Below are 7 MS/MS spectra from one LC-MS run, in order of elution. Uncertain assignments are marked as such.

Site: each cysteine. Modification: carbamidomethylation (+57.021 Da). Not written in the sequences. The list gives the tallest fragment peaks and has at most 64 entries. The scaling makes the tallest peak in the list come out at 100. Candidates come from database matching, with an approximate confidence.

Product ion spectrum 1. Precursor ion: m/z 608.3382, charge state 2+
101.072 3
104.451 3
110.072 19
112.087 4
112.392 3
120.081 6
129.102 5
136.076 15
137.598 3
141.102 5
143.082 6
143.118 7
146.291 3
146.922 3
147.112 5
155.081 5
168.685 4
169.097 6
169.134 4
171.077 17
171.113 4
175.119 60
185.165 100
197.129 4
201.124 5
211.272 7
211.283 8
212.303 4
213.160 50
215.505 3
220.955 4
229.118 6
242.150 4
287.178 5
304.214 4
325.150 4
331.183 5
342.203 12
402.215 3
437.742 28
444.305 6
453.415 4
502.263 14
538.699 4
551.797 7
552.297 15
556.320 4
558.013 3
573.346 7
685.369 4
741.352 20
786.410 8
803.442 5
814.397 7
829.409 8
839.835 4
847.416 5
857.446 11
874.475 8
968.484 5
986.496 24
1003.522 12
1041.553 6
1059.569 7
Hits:
#1 LVEATEELRR (0.99)
Identified fragments: y1 = 175.119, y3 = 444.305, y4 = 573.346, y6 = 803.442, y7 = 874.475, y7²⁺ = 437.742, y8 = 1003.522, y8²⁺ = 502.263, y9²⁺ = 551.797, b2 = 213.160, b3 = 342.203, b9 = 1041.553, y4-NH3 = 556.320, y5-NH3 = 685.369, y6-NH3 = 786.410, y7-NH3 = 857.446, y8-NH3 = 986.496, a2 = 185.165, internal VE-CO = 201.124, internal VE = 229.118, imm(R-NH3) = 112.087

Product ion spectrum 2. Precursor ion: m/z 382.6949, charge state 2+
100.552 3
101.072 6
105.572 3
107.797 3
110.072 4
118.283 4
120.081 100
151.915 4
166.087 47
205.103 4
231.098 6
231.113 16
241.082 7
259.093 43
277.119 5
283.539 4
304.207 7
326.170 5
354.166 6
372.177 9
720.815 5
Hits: none found

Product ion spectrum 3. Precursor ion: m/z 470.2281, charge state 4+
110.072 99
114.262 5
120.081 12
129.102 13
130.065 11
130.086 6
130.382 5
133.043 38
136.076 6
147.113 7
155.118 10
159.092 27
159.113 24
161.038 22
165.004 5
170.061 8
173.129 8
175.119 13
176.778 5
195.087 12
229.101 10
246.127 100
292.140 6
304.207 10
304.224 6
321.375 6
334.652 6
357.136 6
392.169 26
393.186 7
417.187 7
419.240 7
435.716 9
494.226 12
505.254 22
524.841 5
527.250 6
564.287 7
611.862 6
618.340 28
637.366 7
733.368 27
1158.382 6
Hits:
#1 CLPGHWGLSHDLLGCR (0.90)
Identified fragments: y1 = 175.119, y3 = 392.169, y4 = 505.254, y5 = 618.340, y6 = 733.368, y7²⁺ = 435.716, y10²⁺ = 564.287, a1 = 133.043, a2 = 246.127, internal GH = 195.087, internal PGH = 292.140, imm(H) = 110.072, imm(W) = 159.092

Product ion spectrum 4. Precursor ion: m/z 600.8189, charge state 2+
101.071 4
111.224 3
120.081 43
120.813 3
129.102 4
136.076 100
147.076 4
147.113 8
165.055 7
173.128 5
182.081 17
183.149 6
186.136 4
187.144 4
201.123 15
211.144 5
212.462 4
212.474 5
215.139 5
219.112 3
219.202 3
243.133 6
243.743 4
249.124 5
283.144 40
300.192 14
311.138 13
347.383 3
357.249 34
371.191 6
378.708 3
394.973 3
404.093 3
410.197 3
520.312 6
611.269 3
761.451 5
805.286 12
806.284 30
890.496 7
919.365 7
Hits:
#1 YFEIQYPLK (0.98)
Identified fragments: y1 = 147.113, y3 = 357.249, y4 = 520.312, y6 = 761.451, y7 = 890.496, b2 = 311.138, y1-H2O = 129.102, a2 = 283.144, internal PL-CO = 183.149, internal PL = 211.144, internal EI-CO = 215.139, internal EI = 243.133, internal EIQ = 371.191, imm(Q) = 101.071, imm(F) = 120.081, imm(Y) = 136.076

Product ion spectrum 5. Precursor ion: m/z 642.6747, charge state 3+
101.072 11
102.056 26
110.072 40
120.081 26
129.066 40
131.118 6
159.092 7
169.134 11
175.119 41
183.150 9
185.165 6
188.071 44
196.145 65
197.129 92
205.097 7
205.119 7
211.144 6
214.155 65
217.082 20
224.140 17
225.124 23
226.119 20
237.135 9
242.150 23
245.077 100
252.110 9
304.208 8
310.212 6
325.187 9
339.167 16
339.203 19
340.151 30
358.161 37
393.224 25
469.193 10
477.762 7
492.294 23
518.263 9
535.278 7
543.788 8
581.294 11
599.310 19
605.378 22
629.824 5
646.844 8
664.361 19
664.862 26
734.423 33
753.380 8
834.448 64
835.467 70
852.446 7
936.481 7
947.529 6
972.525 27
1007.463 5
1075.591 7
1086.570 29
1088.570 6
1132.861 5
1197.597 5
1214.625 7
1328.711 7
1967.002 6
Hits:
#1 QIDEILQNHTEIVFAR (0.99)
Identified fragments: y1 = 175.119, y3 = 393.224, y4 = 492.294, y5 = 605.378, y6 = 734.423, y7 = 835.467, y8 = 972.525, y9 = 1086.570, y9²⁺ = 543.788, y10 = 1214.625, y11²⁺ = 664.361, b2 = 242.150, b5 = 599.310, y8-H2O²⁺ = 477.762, y9-NH3²⁺ = 535.278, y10-NH3 = 1197.597, b2-H2O = 224.140, b2-NH3 = 225.124, b3-H2O = 339.167, b3-NH3 = 340.151, b4-NH3 = 469.193, b5-H2O = 581.294, b8-H2O = 936.481, a1 = 101.072, a2 = 214.155, internal DE-CO = 217.082, internal DE = 245.077, internal NH = 252.110, internal IDE = 358.161, imm(E) = 102.056, imm(H) = 110.072, imm(F) = 120.081, y11²⁺ M+1 = 664.862

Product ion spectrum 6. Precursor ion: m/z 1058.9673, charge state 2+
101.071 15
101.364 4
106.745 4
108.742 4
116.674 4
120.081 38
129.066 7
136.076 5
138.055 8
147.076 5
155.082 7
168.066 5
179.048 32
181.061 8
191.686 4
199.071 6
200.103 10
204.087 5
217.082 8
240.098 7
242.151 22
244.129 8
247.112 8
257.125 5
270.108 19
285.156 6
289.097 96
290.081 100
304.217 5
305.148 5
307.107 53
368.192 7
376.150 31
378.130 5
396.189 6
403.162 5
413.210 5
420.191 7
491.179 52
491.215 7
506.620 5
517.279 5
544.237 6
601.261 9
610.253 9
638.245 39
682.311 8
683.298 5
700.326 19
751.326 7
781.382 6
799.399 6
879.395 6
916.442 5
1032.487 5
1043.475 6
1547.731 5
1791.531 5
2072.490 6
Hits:
#1 DTAQQGVVNFPYDDFIQC (0.90)
Identified fragments: y1 = 179.048, y2 = 307.107, y3 = 420.191, b2 = 217.082, b5 = 544.237, b6 = 601.261, b7 = 700.326, b8 = 799.399, y2-H2O = 289.097, y2-NH3 = 290.081, y3-NH3 = 403.162, b2-H2O = 199.071, b3-H2O = 270.108, b7-H2O = 682.311, b7-NH3 = 683.298, b8-H2O = 781.382, b10-NH3 = 1043.475, internal AQ = 200.103, internal IQ = 242.151, internal QQ = 257.125, internal QGV = 285.156, internal PYD = 376.150, internal DDF = 378.130, internal PYDD = 491.179, internal DDFI = 491.215, internal PYDDF = 638.245, internal PYDDFI = 751.326, imm(Q) = 101.071, imm(F) = 120.081, imm(Y) = 136.076

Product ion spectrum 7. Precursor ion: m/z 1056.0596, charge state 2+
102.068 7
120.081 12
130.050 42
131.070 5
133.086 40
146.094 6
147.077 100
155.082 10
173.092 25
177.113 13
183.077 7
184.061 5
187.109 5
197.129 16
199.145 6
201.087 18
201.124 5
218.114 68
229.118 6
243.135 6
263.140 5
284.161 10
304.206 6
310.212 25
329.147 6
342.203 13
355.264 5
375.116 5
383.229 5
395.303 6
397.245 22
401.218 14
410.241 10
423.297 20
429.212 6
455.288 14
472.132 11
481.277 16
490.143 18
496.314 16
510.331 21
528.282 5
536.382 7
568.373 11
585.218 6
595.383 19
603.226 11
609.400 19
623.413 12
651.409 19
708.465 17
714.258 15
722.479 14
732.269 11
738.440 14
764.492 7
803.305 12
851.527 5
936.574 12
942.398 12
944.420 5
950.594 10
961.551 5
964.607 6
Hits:
#1 VVSPVLILDLISGDDDLEAQ (0.90)
Identified fragments: y1 = 147.077, y2 = 218.114, b2 = 199.145, b4 = 383.229, b6 = 595.383, b7 = 708.465, b9 = 936.574, y1-NH3 = 130.050, y2-NH3 = 201.087, y3-H2O = 329.147, internal VSP = 284.161, internal PVL = 310.212, internal ILD = 342.203, internal SGDD = 375.116, internal SPVL = 397.245, internal PVLI = 423.297, internal LILD = 455.288, internal PVLIL = 536.382, internal PVLILD = 651.409

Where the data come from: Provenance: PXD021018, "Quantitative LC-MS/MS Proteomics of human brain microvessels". Sample source (organism): Homo sapiens. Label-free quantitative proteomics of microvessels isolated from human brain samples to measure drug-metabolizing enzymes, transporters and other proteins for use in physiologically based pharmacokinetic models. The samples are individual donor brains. For digestion, trypsin was used. Instrument: Q Exactive HF, HCD.